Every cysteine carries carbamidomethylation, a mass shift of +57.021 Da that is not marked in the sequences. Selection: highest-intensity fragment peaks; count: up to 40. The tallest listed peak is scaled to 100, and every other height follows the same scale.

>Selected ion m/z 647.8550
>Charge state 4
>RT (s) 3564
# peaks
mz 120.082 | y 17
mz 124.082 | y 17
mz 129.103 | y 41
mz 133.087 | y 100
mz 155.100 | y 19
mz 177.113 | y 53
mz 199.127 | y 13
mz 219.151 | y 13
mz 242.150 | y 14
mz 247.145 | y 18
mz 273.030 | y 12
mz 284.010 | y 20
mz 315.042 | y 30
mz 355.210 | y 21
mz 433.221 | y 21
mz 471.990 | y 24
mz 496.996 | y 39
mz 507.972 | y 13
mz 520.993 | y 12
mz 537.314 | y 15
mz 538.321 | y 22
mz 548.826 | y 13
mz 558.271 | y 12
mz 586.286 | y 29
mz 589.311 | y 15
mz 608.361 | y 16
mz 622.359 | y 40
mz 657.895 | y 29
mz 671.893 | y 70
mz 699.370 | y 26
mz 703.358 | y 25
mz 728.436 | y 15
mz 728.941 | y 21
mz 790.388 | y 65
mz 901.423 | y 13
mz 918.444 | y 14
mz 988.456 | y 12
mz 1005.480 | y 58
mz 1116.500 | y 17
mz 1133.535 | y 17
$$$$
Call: KNDIDLKGIVFVIQSQSNSFHAK, 99%
Intensity explained: 55%
From protein: Beta-1,3-glucosyltransferase (B3GLCT, Q6Y288)
Taxon: Homo sapiens
Observed mass: 2587.391 Da
Residues whose order the peaks leave open: K1-D5, K7-V10, S19-F20, H21-K23
Peak annotations: 120.082 imm F | 129.103 y1-H2O | 219.151 internal VF-CO | 242.150 internal IQ | 247.145 internal VF | 355.210 y3 | 548.826 b10(2+) | 558.271 y10-H2O(2+) | 586.286 b5 | 589.311 y5 | 622.359 b11(2+) | 671.893 b12(2+) | 699.370 b6 | 703.358 y6 | 728.436 b13(2+) | 728.941 b13(2+) 13C | 790.388 y7 | 901.423 y8-NH3 | 918.444 y8 | 988.456 y9-NH3 | 1005.480 y9 | 1133.535 y10

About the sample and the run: The sample material stems from Homo sapiens. The enzyme used for digestion was trypsin. The spectra were recorded with HCD fragmentation.